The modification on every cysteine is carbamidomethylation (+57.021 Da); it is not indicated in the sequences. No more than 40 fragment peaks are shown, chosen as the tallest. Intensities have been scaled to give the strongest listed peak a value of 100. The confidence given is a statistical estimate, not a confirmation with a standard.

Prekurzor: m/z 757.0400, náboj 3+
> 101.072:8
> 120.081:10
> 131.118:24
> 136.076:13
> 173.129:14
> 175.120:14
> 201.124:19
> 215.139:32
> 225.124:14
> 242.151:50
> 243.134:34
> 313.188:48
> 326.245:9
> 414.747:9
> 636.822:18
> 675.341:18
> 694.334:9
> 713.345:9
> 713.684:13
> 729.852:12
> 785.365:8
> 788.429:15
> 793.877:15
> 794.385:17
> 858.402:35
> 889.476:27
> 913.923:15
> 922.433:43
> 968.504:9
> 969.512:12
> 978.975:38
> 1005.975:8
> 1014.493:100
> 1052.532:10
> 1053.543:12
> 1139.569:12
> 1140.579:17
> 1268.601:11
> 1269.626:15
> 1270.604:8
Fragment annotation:
ion	m/z
y1	175.12
y7++	414.75
y11++	636.82
y12++	694.33
y13++	729.85
y14++	793.88
y15++	858.40
y16++	922.43
y17++	978.98
y18++	1014.49
b2	242.15
b3	313.19
y14-NH3++	785.37
y16-NH3++	913.92
y18-NH3++	1005.98
b2-NH3	225.12
imm(Q)	101.07
y14++ iso1	794.39
Candidates:
1) IQALQQ(deam)QADEAEDRAQGLQR	65%
2) IQALQQQ(deam)ADEAEDRAQGLQR	30%
Protein match: Tropomyosin alpha-4 chain (TPM4, P67936); Organism: Homo sapiens

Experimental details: In terms of species, the sample is from Homo sapiens. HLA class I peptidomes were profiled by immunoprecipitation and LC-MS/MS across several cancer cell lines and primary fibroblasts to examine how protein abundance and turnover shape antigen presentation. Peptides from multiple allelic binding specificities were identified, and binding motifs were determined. The sample: material: cells; extract: HLA class I bound peptides (immunoprecipitation); fraction: SCX fraction 1. The experiment used HCD for fragmentation.